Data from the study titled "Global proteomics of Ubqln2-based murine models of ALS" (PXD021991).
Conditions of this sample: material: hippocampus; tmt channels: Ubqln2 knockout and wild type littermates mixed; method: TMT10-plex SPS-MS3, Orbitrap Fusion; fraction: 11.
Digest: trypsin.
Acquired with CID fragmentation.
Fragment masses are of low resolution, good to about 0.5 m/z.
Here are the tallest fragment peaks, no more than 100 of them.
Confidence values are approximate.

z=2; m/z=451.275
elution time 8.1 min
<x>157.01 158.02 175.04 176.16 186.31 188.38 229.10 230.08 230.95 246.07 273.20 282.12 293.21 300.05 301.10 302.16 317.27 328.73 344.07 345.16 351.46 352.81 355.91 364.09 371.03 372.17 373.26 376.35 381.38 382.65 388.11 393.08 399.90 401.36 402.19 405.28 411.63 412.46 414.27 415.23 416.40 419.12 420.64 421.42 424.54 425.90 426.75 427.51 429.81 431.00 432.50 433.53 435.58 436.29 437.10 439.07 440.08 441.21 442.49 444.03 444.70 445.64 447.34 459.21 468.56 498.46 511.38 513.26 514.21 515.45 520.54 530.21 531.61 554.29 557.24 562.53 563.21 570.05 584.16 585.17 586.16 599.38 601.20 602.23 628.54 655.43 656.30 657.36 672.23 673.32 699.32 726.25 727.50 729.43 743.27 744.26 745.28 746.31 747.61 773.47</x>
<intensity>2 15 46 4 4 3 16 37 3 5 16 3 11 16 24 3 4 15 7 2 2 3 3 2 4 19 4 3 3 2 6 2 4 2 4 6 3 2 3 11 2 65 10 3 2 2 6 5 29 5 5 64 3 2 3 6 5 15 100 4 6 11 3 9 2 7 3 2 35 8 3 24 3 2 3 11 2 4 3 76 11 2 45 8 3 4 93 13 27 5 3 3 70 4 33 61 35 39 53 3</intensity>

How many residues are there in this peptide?
It contains 8 residues.

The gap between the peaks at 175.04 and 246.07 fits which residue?
Between the peaks lies a gap of 71.03, matching alanine (A), for which the residue mass is 71.04.

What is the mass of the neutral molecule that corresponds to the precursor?
First m/z − 1.00728, then × 2: 900.535 Da.

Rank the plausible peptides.
(tmt)-AAAAAAAR (very high, 99%)

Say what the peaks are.
y1 (175.04) | y2 (246.07) | y4 (388.11) | y5 (459.21) | y5++ (230.08) | y6 (530.21) | y7 (601.20) | b1 (301.10) | b2 (372.17) | b4 (514.21) | b5 (585.17) | b6 (656.30) | y1-H2O (157.01) | y1-NH3 (158.02) | y2-NH3 (229.10) | y3-NH3 (300.05) | y5-H2O (441.21) | y6-NH3 (513.26) | a1 (273.20) | a3 (415.23) | parent-H2O++ (442.49) | b2 M+1 (373.26) | b5 M+1 (586.16) | y7 M+1 (602.23) | b6 M+1 (657.36)

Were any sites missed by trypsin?
Missed cleavages: none.